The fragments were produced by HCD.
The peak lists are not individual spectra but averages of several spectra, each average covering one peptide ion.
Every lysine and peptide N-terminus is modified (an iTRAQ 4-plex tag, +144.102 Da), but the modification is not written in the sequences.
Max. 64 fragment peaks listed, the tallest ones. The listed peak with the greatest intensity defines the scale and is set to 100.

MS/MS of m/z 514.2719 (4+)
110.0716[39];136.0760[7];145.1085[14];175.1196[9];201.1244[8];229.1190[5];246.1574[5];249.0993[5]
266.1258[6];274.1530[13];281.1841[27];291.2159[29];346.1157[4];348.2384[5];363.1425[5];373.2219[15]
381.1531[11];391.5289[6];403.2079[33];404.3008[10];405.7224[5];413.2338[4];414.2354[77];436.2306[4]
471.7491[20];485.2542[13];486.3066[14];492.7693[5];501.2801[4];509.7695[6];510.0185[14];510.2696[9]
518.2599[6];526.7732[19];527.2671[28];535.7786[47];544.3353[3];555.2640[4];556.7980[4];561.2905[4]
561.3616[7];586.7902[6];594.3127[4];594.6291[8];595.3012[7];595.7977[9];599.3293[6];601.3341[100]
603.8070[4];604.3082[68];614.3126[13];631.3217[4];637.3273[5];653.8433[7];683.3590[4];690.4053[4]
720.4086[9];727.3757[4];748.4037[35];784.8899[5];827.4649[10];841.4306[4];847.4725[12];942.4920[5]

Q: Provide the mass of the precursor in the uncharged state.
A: M = (m/z − 1.00728) × 4 = 2053.058 Da.

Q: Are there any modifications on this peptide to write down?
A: No, none.

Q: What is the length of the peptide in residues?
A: Residues: 14.

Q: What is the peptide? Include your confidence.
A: EVLDFVHQDHENRK, probability 99%

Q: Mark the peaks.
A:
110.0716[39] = Imm-H;136.0760[7] = ?;145.1085[14] = cleaved tag;175.1196[9] = ?;201.1244[8] = int LD-CO;229.1190[5] = int LD;246.1574[5] = a1;249.0993[5] = ?
266.1258[6] = int HQ;274.1530[13] = b1;281.1841[27] = y3++;291.2159[29] = y1;346.1157[4] = ?;348.2384[5] = ?;363.1425[5] = ?;373.2219[15] = b2
381.1531[11] = int HQD;391.5289[6] = ?;403.2079[33] = y8+++;404.3008[10] = ?;405.7224[5] = y5-NH3++;413.2338[4] = ?;414.2354[77] = y5++;436.2306[4] = y9+++
471.7491[20] = y6++;485.2542[13] = y10+++;486.3066[14] = b3;492.7693[5] = b7++;501.2801[4] = ?;509.7695[6] = parent-H2O++++;510.0185[14] = parent-NH3++++;510.2696[9] = parent-NH3++++ isotope
518.2599[6] = ?;526.7732[19] = y7-H2O++;527.2671[28] = y7-NH3++;535.7786[47] = y7++;544.3353[3] = y3-NH3;555.2640[4] = ?;556.7980[4] = b8++;561.2905[4] = y12+++
561.3616[7] = y3;586.7902[6] = ?;594.3127[4] = y13+++;594.6291[8] = ?;595.3012[7] = y8-H2O++;595.7977[9] = y8-NH3++;599.3293[6] = ?;601.3341[100] = b4
603.8070[4] = ?;604.3082[68] = y8++;614.3126[13] = b9++;631.3217[4] = ?;637.3273[5] = ?;653.8433[7] = y9++;683.3590[4] = ?;690.4053[4] = y4
720.4086[9] = a5;727.3757[4] = y10++;748.4037[35] = b5;784.8899[5] = y11++;827.4649[10] = y5;841.4306[4] = y12++;847.4725[12] = b6;942.4920[5] = y6

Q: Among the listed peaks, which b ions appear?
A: b1, b2, b3, b4, b5, b6, b7, b8 and b9.

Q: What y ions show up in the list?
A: y1, y3, y4, y5, y6, y7, y8, y9, y10, y11, y12 and y13.